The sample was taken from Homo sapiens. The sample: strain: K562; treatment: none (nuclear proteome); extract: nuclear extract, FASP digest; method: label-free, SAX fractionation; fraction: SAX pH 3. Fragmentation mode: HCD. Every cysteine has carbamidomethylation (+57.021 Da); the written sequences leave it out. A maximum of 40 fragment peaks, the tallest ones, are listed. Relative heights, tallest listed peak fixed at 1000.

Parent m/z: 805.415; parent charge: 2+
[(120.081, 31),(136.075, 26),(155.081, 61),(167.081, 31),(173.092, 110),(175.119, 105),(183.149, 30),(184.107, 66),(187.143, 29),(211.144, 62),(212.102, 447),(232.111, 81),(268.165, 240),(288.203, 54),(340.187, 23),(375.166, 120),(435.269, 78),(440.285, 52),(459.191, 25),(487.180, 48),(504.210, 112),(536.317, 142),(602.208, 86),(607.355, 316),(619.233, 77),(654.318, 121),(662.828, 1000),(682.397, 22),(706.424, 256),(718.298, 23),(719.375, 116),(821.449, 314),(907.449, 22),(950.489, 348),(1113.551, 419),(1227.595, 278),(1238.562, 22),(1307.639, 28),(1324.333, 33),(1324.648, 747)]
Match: ATLPNYEDVATFLR [0.99]
Elemental formula: C73H112N18O23; Matched intensity: 92%; Cleavages seen: 12 of 13; Protein: U5 small nuclear ribonucleoprotein 200 kDa helicase (SNRNP200, O75643); Residues: 653-666; Organism: Homo sapiens; Precursor neutral mass: 1608.815 Da; Residues the ladder does not order: A1-T2
Fragment matches: 662.83 (y11 2+), 1324.65 (y11), 212.10 (int PN), 1113.55 (y9), 950.49 (y8), 607.36 (y5), 821.45 (y7), 1227.60 (y10), 706.42 (y6), 268.17 (b3-H2O), 536.32 (y4), 654.32 (y11-NH3 2+), 375.17 (int PNY), 719.38 (y12 2+), 504.21 (int PNYE), 173.09 (b2), 175.12 (y1), 435.27 (y3), 619.23 (int PNYED), 184.11 (int PN-CO), 211.14 (int LP), 155.08 (b2-H2O), 288.20 (y2), 120.08 (immonium F), 183.15 (int LP-CO), 136.08 (immonium Y), 718.30 (int PNYEDV)